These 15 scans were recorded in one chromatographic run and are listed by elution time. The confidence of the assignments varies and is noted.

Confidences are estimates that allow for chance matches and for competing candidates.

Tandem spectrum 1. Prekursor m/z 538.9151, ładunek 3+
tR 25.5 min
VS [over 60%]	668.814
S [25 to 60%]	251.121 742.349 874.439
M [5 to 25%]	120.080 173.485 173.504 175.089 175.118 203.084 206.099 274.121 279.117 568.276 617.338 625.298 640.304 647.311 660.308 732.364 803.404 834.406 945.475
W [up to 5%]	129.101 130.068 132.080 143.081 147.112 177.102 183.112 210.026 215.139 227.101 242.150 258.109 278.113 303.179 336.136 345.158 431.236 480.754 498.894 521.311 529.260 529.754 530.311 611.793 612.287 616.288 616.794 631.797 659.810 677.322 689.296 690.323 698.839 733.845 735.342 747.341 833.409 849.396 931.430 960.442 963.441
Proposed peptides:
1. MFGGSGTSSRPSSNRS (probable, 90%)
Mods: none
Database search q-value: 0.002
Protein match: Vimentin (Vim, P20152)
Species: Mus musculus
Peak identities:
| m/z | ion |
|---|---|
| 120.08 | F immonium |
| 251.12 | a2 |
| 279.12 | b2 |
| 336.14 | b3 |
| 568.28 | y11^2 |
| 611.79 | y12^2 |
| 640.30 | y13^2 |
| 647.31 | y6 |
| 659.81 | y14-H2O^2 |
| 660.31 | y14-H2O^2+i |
| 668.81 | y14^2 |
| 742.35 | y15^2 |
| 960.44 | y9-NH3 |

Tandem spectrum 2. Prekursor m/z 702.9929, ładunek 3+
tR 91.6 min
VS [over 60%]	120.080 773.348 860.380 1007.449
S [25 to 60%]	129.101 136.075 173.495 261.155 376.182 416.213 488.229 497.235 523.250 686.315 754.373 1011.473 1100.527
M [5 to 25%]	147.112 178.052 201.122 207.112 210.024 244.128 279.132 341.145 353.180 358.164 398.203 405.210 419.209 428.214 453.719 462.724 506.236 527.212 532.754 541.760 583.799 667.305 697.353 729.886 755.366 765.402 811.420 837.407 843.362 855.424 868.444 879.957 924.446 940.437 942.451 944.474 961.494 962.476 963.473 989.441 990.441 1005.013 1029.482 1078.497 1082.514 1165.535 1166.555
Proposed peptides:
1. KGETPPSGTSSAFSSYFN[+0.9840]NK (secure, 98%)
Mods: deamidation on N18
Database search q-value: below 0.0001
Protein match: Disabled homolog 2 (Dab2, P98078)
Species: Mus musculus
Peak identities:
| m/z | ion |
|---|---|
| 120.08 | F immonium |
| 129.10 | y1-H2O |
| 136.08 | Y immonium |
| 147.11 | y1 |
| 244.13 | y2-NH3 |
| 261.16 | y2 |
| 376.18 | y3 |
| 398.20 | b4-H2O |
| 416.21 | b4 |
| 419.21 | b9-H2O^2 |
| 428.21 | b9^2 |
| 462.72 | b10-H2O^2 |
| 506.24 | b11-H2O^2 |
| 523.25 | y4 |
| 541.76 | b12-H2O^2 |
| 686.32 | y5 |
| 697.35 | b7 |
| 754.37 | b8 |
| 773.35 | y6 |
| 837.41 | b9-H2O |
| 843.36 | y7-NH3 |
| 855.42 | b9 |
| 860.38 | y7 |
| 924.45 | b10-H2O |
| 942.45 | b10 |
| 989.44 | y8-H2O |
| 990.44 | y8-H2O+i |
| 1007.45 | y8 |
| 1011.47 | b11-H2O |
| 1029.48 | b11 |
| 1078.50 | y9 |
| 1082.51 | b12-H2O |
| 1100.53 | b12 |
| 1165.54 | y10 |

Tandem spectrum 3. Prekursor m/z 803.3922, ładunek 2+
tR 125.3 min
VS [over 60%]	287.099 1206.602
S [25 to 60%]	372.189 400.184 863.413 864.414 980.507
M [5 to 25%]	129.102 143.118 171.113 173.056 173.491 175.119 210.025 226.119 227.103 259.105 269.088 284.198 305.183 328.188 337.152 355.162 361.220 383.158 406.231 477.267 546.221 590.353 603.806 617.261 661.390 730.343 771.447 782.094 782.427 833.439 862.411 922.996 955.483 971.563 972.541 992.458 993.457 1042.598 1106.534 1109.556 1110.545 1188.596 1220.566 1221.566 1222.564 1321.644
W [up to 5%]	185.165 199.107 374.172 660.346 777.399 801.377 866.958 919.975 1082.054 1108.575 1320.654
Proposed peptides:
1. N[+0.9840]GNLPEFGDAIATASK (probable, 95%)
Mods: deamidation on N1
Protein match: Talin-1 (Tln1, P26039)
Species: Mus musculus
Peak identities:
| m/z | ion |
|---|---|
| 129.10 | y1-H2O |
| 173.06 | b2 |
| 199.11 | internal-PE-CO |
| 227.10 | internal-PE |
| 259.11 | a3 |
| 269.09 | b3-H2O |
| 287.10 | b3 |
| 305.18 | y3 |
| 372.19 | a4 |
| 374.17 | internal-PEF |
| 383.16 | b4-NH3 |
| 400.18 | b4 |
| 406.23 | y4 |
| 477.27 | y5 |
| 546.22 | internal-PEFGD |
| 590.35 | y6 |
| 603.81 | y12^2 |
| 617.26 | internal-PEFGDA |
| 660.35 | y13^2 |
| 661.39 | y7 |
| 833.44 | y9 |
| 980.51 | y10 |
| 1109.56 | y11 |
| 1188.60 | y12-H2O |
| 1206.60 | y12 |

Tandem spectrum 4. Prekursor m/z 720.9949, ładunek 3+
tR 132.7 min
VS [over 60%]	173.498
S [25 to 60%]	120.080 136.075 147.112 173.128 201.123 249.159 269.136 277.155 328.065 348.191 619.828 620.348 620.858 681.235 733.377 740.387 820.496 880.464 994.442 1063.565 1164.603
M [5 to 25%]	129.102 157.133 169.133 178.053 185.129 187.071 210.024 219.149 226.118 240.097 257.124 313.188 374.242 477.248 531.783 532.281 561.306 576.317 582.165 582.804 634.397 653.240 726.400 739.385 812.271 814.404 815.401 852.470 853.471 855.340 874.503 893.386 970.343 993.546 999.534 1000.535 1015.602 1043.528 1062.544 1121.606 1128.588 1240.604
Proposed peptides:
1. C[+39.9949]EHDGVMTGANGEVSFINIK (outside chance, 35%)
Peak identities:
| m/z | ion |
|---|---|
| 120.08 | F immonium |
| 129.10 | y1-H2O |
| 147.11 | y1 |
| 374.24 | y3 |
| 582.17 | b5 |
| 634.40 | y5 |
| 653.24 | a6 |
| 681.24 | b6 |
| 812.27 | b7 |
| 820.50 | y7 |
| 970.34 | b9 |

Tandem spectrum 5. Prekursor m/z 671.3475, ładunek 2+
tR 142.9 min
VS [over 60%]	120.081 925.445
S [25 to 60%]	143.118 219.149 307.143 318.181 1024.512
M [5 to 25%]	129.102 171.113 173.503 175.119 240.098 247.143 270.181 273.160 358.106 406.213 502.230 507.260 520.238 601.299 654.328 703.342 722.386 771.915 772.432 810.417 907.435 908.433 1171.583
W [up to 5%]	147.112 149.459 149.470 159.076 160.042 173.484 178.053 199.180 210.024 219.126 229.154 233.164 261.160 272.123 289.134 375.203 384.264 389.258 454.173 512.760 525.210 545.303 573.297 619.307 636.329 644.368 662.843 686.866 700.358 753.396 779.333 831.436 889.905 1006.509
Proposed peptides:
1. GIFVN[+0.9840]GVFTVC[+57.0215]K (secure, 99%)
Mods: deamidation on N5 and carbamidomethylation on C11
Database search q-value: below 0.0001
Peak identities:
| m/z | ion |
|---|---|
| 120.08 | F immonium |
| 129.10 | y1-H2O |
| 143.12 | a2 |
| 147.11 | y1 |
| 171.11 | b2 |
| 219.15 | internal-FV-CO |
| 233.16 | internal-IF-CO |
| 247.14 | internal-FV |
| 261.16 | internal-IF |
| 272.12 | internal-VN[+0.9840]G |
| 289.13 | y2-H2O |
| 307.14 | y2 |
| 318.18 | b3 |
| 406.21 | y3 |
| 507.26 | y4 |
| 512.76 | y9^2 |
| 654.33 | y5 |
| 753.40 | y6 |
| 810.42 | y7 |
| 907.44 | y8-H2O |
| 908.43 | y8-H2O+i |
| 925.45 | y8 |
| 1006.51 | y9-H2O |
| 1024.51 | y9 |
| 1171.58 | y10 |

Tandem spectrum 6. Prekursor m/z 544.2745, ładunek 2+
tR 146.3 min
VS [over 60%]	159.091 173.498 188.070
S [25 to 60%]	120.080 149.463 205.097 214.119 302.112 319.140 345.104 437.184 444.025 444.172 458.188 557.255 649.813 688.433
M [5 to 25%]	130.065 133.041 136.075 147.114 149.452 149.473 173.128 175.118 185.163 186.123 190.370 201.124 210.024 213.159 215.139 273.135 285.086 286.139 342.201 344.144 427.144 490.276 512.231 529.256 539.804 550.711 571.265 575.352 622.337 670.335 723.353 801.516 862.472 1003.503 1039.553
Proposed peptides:
1. VNDDIIVNW (secure, 99%)
Mods: none
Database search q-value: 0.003
Protein match: Plastin-2 (Lcp1, Q61233)
Species: Mus musculus
Peak identities:
| m/z | ion |
|---|---|
| 159.09 | W immonium |
| 186.12 | a2 |
| 205.10 | y1 |
| 214.12 | b2 |
| 302.11 | y2-NH3 |
| 319.14 | y2 |
| 342.20 | internal-DII |
| 344.14 | internal-DDI |
| 345.10 | internal-NDD |
| 427.14 | b4-NH3 |
| 444.17 | b4 |
| 458.19 | internal-NDDI |
| 557.26 | b5 |
| 670.34 | b6 |

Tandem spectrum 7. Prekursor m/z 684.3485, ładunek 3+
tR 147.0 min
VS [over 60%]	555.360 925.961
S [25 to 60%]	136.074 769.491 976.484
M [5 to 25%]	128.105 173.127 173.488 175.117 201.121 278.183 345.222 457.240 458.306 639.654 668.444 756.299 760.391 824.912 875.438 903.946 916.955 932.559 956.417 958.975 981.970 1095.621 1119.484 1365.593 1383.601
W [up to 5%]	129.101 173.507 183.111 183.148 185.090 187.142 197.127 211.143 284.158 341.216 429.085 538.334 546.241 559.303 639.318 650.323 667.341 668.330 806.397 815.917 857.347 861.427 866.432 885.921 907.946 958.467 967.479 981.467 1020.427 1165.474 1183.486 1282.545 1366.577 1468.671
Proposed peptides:
1. VTTTESVTDYYTLPIGIR + a sodium ion in place of a proton (+21.982 Da) (site open) (probable, 90%)
Protein match: Beta-glucuronidase (Gusb, P12265)
Species: Mus musculus
Peak identities:
| m/z | ion |
|---|---|
| 136.07 | Y immonium |
| 173.13 | a2 |
| 175.12 | y1 |
| 183.11 | b2-H2O |
| 183.15 | internal-LP-CO |
| 201.12 | b2 |
| 211.14 | internal-LP |
| 278.18 | y5^2 |
| 284.16 | b3-H2O |
| 345.22 | y3 |
| 458.31 | y4 |
| 538.33 | y5-NH3 |
| 555.36 | y5 |
| 667.34 | y11^2 |
| 668.44 | y6 |
| 760.39 | y13^2 |
| 769.49 | y7 |
| 815.92 | y14-H2O^2 |
| 824.91 | y14^2 |
| 866.43 | y15-H2O^2 |
| 875.44 | y15^2 |
| 916.96 | y16-H2O^2 |
| 925.96 | y16^2 |
| 932.56 | y8 |
| 956.42 | b9 |
| 967.48 | y17-H2O^2 |
| 976.48 | y17^2 |
| 1095.62 | y9 |
| 1119.48 | b10 |
| 1282.55 | b11 |
| 1365.59 | b12-H2O |
| 1383.60 | b12 |

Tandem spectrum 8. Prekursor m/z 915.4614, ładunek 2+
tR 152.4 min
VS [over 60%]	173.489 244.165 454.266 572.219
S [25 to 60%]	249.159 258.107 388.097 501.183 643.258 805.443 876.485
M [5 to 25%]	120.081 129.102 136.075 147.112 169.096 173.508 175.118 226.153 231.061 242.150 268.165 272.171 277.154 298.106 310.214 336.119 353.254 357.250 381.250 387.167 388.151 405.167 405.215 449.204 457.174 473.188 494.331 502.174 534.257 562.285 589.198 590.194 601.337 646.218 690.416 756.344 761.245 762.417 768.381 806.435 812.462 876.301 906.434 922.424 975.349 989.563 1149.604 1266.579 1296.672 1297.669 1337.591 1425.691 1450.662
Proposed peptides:
1. YIQEFC[+57.0215]LAN[+0.9840]GYLLPK (secure, 99%)
Mods: carbamidomethylation on C6 and deamidation on N9
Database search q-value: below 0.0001
Protein match: Interferon-inducible GTPase 1 (Iigp1, Q9QZ85)
Species: Mus musculus
Peak identities:
| m/z | ion |
|---|---|
| 120.08 | F immonium |
| 129.10 | y1-H2O |
| 136.08 | Y immonium |
| 147.11 | y1 |
| 226.15 | y2-H2O |
| 244.17 | y2 |
| 249.16 | a2 |
| 277.15 | b2 |
| 336.12 | internal-N[+0.9840]GY |
| 357.25 | y3 |
| 405.22 | b3 |
| 449.20 | internal-N[+0.9840]GYL |
| 534.26 | b4 |
| 690.42 | y6 |
| 768.38 | y13-H2O^2 |
| 805.44 | y7 |
| 876.49 | y8 |
| 989.56 | y9 |
| 1149.60 | y10 |
| 1296.67 | y11 |
| 1297.67 | y11+i |
| 1425.69 | y12 |

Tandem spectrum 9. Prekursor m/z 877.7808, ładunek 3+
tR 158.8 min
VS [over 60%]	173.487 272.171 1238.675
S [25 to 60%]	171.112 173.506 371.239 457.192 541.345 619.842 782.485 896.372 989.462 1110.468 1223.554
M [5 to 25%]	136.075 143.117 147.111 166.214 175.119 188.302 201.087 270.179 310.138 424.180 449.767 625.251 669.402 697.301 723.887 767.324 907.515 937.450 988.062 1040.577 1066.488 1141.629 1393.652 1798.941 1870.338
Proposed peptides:
1. AVPPNNSN[+0.9840]AAEVDLPTEELQGLVPR (outside chance, 30%)
2. AVPPNN[+0.9840]SNAAEVDLPTEELQGLVPR (outside chance, 30%)
3. AVPPN[+0.9840]NSNAAEVDLPTEELQGLVPR (outside chance, 30%)
Protein match: Coagulation factor XIII A chain (F13a1, Q8BH61)
Species: Mus musculus
Peak identities for the first candidate:
| m/z | ion |
|---|---|
| 143.12 | a2 |
| 171.11 | b2 |
| 175.12 | y1 |
| 201.09 | internal-AE |
| 270.18 | internal-GLV |
| 272.17 | y2 |
| 371.24 | y3 |
| 457.19 | internal-PTEE |
| 541.35 | y5 |
| 619.84 | y11^2 |
| 669.40 | y6 |
| 782.49 | y7 |
| 937.45 | b10 |
| 1040.58 | y9 |
| 1066.49 | b11 |
| 1141.63 | y10 |
| 1238.68 | y11 |
| 1393.65 | b14 |

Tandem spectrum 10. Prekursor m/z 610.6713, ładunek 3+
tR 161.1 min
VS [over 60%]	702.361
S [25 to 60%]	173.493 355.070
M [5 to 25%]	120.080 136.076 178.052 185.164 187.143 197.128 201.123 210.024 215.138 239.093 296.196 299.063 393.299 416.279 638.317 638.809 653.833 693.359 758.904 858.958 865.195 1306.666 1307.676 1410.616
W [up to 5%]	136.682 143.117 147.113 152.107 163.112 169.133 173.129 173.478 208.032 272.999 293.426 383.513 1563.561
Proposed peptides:
1. LTVLPPELGNLDLTGQK with a sodium ion in place of a proton (+21.982 Da); the site is not settled (uncertain, 40%)
Peak identities:
| m/z | ion |
|---|---|
| 147.11 | y1 |
| 173.13 | internal-TV-CO |
| 187.14 | a2 |
| 197.13 | b2-H2O |
| 201.12 | internal-TV |
| 215.14 | b2 |
| 296.20 | b3-H2O |
| 653.83 | y12^2 |
| 693.36 | y13-H2O^2 |
| 702.36 | y13^2 |
| 758.90 | y14^2 |
| 858.96 | y16^2 |
| 1306.67 | y12 |
| 1307.68 | y12+i |

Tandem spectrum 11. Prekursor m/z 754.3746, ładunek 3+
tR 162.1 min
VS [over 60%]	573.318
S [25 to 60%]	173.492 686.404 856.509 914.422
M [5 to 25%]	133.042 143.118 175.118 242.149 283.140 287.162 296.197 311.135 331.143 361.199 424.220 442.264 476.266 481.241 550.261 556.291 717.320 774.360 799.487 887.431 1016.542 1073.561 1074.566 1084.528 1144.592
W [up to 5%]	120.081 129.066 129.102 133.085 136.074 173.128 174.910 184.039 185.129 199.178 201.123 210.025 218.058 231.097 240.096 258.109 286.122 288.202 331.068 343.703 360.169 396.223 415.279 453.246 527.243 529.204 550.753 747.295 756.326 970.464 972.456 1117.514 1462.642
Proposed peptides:
1. LSLQN[+0.9840]C[+57.0215]GLTEAGC[+57.0215]GILPGMLR (secure, 98%)
Mods: deamidation on N5, carbamidomethylation on C6 and carbamidomethylation on C13
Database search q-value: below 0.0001
Protein match: Ribonuclease inhibitor (Rnh1, Q91VI7)
Species: Mus musculus
Peak identities:
| m/z | ion |
|---|---|
| 129.07 | internal-AG |
| 133.04 | C(cam) immonium |
| 173.13 | a2 |
| 175.12 | y1 |
| 201.12 | b2 |
| 218.06 | internal-C[+57.0215]G |
| 231.10 | internal-TE |
| 240.10 | internal-EAG-H2O |
| 242.15 | internal-LQ |
| 258.11 | internal-EAG |
| 286.12 | internal-PGM |
| 287.16 | y5^2 |
| 288.20 | y2 |
| 296.20 | b3-H2O |
| 331.14 | internal-C[+57.0215]GL |
| 343.70 | y6^2 |
| 442.26 | b4 |
| 476.27 | y4 |
| 556.29 | y5-NH3 |
| 573.32 | y5 |
| 686.40 | y6 |
| 717.32 | b6 |
| 756.33 | b7-H2O |
| 774.36 | b7 |
| 799.49 | y7 |
| 856.51 | y8 |
| 887.43 | b8 |
| 970.46 | b9-H2O |
| 1016.54 | y9 |
| 1073.56 | y10 |
| 1074.57 | y10+i |
| 1117.51 | b10 |
| 1144.59 | y11 |
| 1462.64 | b14 |

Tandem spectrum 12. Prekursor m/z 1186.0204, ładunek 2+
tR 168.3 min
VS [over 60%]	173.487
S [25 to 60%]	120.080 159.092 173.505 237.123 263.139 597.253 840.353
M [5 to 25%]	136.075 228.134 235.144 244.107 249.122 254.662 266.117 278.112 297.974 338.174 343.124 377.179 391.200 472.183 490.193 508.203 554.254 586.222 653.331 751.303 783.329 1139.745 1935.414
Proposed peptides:
1. VYINYYDMNAANVGWN[+0.9840]GSTFA (probable, 85%)
Mods: deamidation on N16
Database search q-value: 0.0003
Protein match: Macrophage migration inhibitory factor (Mif, P34884)
Species: Mus musculus
Peak identities:
| m/z | ion |
|---|---|
| 120.08 | F immonium |
| 136.08 | Y immonium |
| 159.09 | W immonium |
| 228.13 | internal-IN |
| 235.14 | a2 |
| 237.12 | y2 |
| 244.11 | internal-GW |
| 249.12 | internal-TF |
| 263.14 | b2 |
| 278.11 | internal-NY |
| 338.17 | y3 |
| 391.20 | internal-YIN |
| 597.25 | y6 |
| 653.33 | b5 |
| 783.33 | y7 |
| 840.35 | y8 |

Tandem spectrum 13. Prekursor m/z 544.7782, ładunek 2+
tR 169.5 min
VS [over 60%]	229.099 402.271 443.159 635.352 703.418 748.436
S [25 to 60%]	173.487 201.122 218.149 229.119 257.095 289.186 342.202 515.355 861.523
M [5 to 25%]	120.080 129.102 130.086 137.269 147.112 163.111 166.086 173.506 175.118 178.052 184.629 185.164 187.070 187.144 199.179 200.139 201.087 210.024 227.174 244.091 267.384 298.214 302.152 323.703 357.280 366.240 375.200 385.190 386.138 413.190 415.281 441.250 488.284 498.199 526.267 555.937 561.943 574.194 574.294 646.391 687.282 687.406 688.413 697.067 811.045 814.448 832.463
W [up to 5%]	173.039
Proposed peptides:
1. C[+39.9949]LEGMILAAK (favoured, 75%)
Peak identities:
| m/z | ion |
|---|---|
| 129.10 | y1-H2O |
| 130.09 | y1-NH3 |
| 147.11 | y1 |
| 187.07 | internal-EG |
| 199.18 | internal-IL-CO |
| 200.14 | y2-H2O |
| 201.12 | y2-NH3 |
| 218.15 | y2 |
| 227.17 | internal-IL |
| 229.10 | a2 |
| 257.10 | b2 |
| 289.19 | y3 |
| 298.21 | internal-ILA |
| 302.15 | internal-GMI |
| 323.70 | y6^2 |
| 386.14 | b3 |
| 402.27 | y4 |
| 443.16 | b4 |
| 515.36 | y5 |
| 574.19 | b5 |
| 646.39 | y6 |
| 687.28 | b6 |
| 703.42 | y7 |
| 814.45 | y8-H2O |
| 832.46 | y8 |

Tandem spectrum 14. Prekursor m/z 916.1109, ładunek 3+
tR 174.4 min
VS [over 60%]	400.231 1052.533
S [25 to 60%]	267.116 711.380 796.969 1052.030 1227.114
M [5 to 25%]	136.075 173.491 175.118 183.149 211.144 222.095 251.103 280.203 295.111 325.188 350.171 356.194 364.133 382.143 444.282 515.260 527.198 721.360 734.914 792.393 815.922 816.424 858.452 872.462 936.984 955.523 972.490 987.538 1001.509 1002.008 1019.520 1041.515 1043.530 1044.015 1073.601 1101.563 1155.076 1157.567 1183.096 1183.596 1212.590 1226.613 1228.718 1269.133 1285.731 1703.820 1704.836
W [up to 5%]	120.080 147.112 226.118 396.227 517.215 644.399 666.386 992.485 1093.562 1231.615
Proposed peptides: none found

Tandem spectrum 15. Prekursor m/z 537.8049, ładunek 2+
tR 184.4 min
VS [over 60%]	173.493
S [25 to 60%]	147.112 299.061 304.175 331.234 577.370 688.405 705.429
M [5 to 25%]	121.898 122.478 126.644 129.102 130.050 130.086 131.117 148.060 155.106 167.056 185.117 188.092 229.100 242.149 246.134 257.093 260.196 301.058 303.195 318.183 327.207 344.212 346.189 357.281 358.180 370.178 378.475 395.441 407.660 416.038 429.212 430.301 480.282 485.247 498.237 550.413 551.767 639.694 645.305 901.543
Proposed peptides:
1. C[+39.9949]ILQFVAIK (favoured, 75%)
Peak identities:
| m/z | ion |
|---|---|
| 129.10 | y1-H2O |
| 130.09 | y1-NH3 |
| 147.11 | y1 |
| 229.10 | a2 |
| 242.15 | internal-LQ |
| 257.09 | b2 |
| 260.20 | y2 |
| 318.18 | internal-FVA |
| 331.23 | y3 |
| 370.18 | b3 |
| 430.30 | y4 |
| 498.24 | b4 |
| 577.37 | y5 |
| 645.31 | b5 |
| 688.41 | y6-NH3 |
| 705.43 | y6 |

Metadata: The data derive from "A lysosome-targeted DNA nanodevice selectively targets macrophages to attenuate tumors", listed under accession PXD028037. The specimen is from Mus musculus. Cells lysed in 4% sodium deoxycholate, reduced with DTT, alkylated with iodoacetamide, trypsin digested overnight, SDC removed by TFA precipitation, desalted on Oasis HLB µElution plate; LC-MS/MS on Orbitrap Fusion Lumos. The digestion used trypsin. The instrument in this experiment was Orbitrap Fusion Lumos; ions were fragmented by HCD.